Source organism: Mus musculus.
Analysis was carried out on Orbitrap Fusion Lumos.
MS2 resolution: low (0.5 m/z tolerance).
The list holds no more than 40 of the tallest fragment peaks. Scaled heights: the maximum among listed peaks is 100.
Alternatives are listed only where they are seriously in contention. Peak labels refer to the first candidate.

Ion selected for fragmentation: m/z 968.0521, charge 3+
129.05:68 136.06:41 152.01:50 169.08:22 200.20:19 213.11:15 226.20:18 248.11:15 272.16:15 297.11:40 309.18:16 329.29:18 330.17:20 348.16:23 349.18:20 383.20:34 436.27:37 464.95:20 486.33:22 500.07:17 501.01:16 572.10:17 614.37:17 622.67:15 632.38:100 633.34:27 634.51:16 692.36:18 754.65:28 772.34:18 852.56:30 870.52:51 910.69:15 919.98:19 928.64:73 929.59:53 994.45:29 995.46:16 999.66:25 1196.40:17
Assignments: -
Top candidate: no peptide assigned
Observed mass: 2901.134 Da